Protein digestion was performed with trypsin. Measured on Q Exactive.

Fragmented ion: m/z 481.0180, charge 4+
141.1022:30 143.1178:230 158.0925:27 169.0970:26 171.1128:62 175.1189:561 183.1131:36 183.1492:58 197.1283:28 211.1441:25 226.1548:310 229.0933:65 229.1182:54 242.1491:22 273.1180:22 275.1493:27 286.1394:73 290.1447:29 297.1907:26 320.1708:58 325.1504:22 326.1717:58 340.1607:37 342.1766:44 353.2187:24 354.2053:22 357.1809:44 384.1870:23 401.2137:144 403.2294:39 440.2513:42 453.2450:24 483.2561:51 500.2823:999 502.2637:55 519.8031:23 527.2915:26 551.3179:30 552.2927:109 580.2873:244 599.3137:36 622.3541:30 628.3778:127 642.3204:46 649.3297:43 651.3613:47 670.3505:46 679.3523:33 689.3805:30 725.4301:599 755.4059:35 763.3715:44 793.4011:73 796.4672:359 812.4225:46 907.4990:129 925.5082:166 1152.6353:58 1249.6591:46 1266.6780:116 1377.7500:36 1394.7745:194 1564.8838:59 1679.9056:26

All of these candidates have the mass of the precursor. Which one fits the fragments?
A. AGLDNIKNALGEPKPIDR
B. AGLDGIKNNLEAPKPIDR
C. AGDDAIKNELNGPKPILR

B, which is AGLDGIKNNLEAPKPIDR. b and y ions matched to peaks: 11 for A, 16 for B and 2 for C.

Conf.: 0.99
Matched peaks: 500.2823 = y4, 725.4301 = y6, 175.1189 = y1, 796.4672 = y7, 226.1548 = int(PK), 143.1178 = int(GL-CO), 1394.7745 = y12, 925.5082 = y8, 907.4990 = y8-H2O, 628.3778 = y5, 1266.6780 = y11, 286.1394 = int(GLD), 229.0933 = int(NN), 171.1128 = int(GL), 1564.8838 = y14, 326.1717 = int(PID), 1152.6353 = y10, 183.1492 = int(PI-CO), 229.1182 = int(LD), 483.2561 = y4-NH3, 1249.6591 = y11-NH3, 342.1766 = int(NNL), 357.1809 = b4, 403.2294 = y3, 1377.7500 = y12-NH3, 141.1022 = int(AP-CO), 551.3179 = int(PKPID), 689.3805 = y12-NH3++, 290.1447 = y2, 158.0925 = y1-NH3, 1679.9056 = y15, 169.0970 = int(AP), 297.1907 = int(APK), 211.1441 = int(PI), 519.8031 = y9++, 242.1491 = b3, 273.1180 = y2-NH3
Further peaks fit a co-eluting peptide: RYPYVNFTPER [z=3] - 320.1708 = b2, 401.2137 = y3, 502.2637 = y4, 580.2873 = b4, 649.3297 = y5, 679.3523 = b5, 763.3715 = y6, 793.4011 = b6